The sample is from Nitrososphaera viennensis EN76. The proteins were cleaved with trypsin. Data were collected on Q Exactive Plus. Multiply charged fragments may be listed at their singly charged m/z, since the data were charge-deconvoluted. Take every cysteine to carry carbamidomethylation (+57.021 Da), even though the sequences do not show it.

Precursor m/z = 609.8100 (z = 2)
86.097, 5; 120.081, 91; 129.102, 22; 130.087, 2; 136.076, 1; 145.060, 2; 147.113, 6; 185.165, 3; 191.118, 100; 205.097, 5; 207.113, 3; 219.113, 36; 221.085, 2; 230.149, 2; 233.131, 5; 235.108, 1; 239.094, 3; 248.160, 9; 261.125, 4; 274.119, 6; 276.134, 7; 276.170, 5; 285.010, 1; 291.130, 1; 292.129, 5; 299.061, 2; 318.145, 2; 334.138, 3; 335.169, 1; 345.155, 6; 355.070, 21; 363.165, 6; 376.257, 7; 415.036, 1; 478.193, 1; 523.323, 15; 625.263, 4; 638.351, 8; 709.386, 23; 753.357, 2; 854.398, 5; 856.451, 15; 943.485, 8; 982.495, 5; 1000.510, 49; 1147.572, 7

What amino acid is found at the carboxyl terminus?
K, lysine.

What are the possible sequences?
AFGSFADFKTK
Chance of being right: 99%

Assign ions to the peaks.
147.113 [y1] | 248.160 [y2] | 376.257 [y3] | 523.323 [y4] | 638.351 [y5] | 709.386 [y6] | 856.451 [y7] | 943.485 [y8] | 1000.510 [y9] | 1147.572 [y10] | 219.113 [b2] | 276.134 [b3] | 363.165 [b4] | 129.102 [y1-H2O] | 130.087 [y1-NH3] | 230.149 [y2-H2O] | 982.495 [y9-H2O] | 345.155 [b4-H2O] | 191.118 [a2] | 335.169 [a4] | 145.060 [internal-GS] | 205.097 [internal-FG] | 207.113 [internal-SF-CO] | 235.108 [internal-SF] | 274.119 [internal-FGS-H2O] | 276.170 [internal-FK] | 292.129 [internal-FGS] | 334.138 [internal-FAD] | 120.081 [Imm-F]

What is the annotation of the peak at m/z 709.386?
That peak, m/z 709.386, is y6: the last 6 residues (ADFKTK), charge 1+.